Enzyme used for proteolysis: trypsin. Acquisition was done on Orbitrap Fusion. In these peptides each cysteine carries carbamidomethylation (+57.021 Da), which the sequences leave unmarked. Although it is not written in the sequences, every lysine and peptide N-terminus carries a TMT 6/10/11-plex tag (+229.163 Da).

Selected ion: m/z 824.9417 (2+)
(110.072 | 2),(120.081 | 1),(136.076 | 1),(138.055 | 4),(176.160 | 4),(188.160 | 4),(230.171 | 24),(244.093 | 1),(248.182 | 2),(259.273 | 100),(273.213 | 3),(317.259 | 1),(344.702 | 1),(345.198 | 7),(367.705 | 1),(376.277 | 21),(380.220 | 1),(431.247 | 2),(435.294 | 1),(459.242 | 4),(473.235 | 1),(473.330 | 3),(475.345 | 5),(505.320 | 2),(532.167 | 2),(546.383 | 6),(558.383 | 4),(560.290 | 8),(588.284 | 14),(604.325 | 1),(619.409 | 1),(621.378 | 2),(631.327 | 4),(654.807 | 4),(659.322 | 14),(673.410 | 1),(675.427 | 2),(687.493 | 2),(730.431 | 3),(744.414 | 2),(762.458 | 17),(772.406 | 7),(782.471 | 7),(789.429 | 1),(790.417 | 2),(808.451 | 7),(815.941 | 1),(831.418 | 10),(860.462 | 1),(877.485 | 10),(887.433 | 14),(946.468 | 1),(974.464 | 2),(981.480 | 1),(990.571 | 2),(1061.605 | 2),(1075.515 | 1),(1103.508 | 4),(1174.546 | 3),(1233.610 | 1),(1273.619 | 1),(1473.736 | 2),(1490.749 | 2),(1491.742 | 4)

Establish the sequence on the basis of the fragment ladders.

The precursor's neutral mass is 1647.869 Da, given m/z 824.9417 and charge 2+.

y ladder as read from the C-terminus, with water plus a proton (19.018) as the base:
y1 376.277: +357.259 = K(+229.16)
y2 475.345: +99.068 = V
y3 546.383: +71.038 = A
y4 675.427: +129.044 = E
y5 762.458: +87.031 = S
y6 877.485: +115.027 = tentatively D
y7 990.571: +113.086 = L/I
y8 1061.605: +71.034 = A
From the last y ion to the intact peptide (MH+): 587.27 = a gap of unknown composition

b ions, from the N-terminus, starting at a proton (1.007):
b1 345.198: +344.191 = D with the terminal +229.16
b2 459.242: +114.044 = N
b3 588.284: +129.042 = E
b4 659.322: +71.038 = A
b5 772.406: +113.084 = L/I
b6 887.433: +115.027 = tentatively D
b7 974.464: +87.031 = S
b8 1103.508: +129.044 = E
b9 1174.546: +71.038 = A
b10 1273.619: +99.073 = V
The whole peptide (MH+ - H2O) lies 357.25 above the last b ion, matching K(+229.16)

What the steps support is DNEAL[115.027 Da]SEAVK; they leave the rest open. Mass does not tell L from I, so L stands for either.

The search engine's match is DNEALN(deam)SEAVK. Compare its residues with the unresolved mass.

The gap of 115.027 is N(deam), calculated 115.027.
Total: 1647.872 Da calculated, 1647.869 Da from the precursor.

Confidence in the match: near certain
Ion assignments: 230.17 is tag ion, 345.20 is b1, 376.28 is y1, 431.25 is a2, 459.24 is b2, 475.35 is y2, 546.38 is y3, 560.29 is a3, 588.28 is b3, 631.33 is a4, 659.32 is b4, 675.43 is y4, 744.41 is a5, 762.46 is y5, 772.41 is b5, 815.94 is precursor-H2O++, 860.46 is y6-NH3, 877.49 is y6, 887.43 is b6, 946.47 is a7, 974.46 is b7, 990.57 is y7, 1061.61 is y8, 1075.52 is a8, 1103.51 is b8, 1174.55 is b9, 1273.62 is b10